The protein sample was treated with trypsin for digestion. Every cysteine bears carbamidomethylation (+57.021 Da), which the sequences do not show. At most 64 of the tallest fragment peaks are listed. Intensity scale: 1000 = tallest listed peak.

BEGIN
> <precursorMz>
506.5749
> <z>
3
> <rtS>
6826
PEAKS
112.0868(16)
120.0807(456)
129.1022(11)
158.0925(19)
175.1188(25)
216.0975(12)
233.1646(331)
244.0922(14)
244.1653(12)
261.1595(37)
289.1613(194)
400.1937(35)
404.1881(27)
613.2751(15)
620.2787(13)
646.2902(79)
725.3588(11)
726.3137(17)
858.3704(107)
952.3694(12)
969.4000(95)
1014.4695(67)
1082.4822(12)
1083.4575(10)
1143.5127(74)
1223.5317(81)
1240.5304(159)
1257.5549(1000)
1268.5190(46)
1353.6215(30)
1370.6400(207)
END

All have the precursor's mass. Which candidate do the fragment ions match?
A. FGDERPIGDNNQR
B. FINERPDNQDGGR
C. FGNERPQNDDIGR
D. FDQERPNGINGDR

FINERPDNQDGGR, option B. Matched ions (b and y): 3 for A, 10 for B, 2 for C and 2 for D.

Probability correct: 99%
Assignments:
- immonium R-NH3, 112.0868
- immonium F, 120.0807
- y1-NH3, 158.0925
- y1, 175.1188
- NE-CO internal, 216.0975
- a2, 233.1646
- NE internal, 244.0922
- b2, 261.1595
- y3, 289.1613
- NER internal, 400.1937
- y4, 404.1881
- y11-H2O++, 620.2787
- y6, 646.2902
- y8, 858.3704
- y9, 1014.4695
- y10, 1143.5127
- y11-NH3, 1240.5304
- y11, 1257.5549
- y12-NH3, 1353.6215
- y12, 1370.6400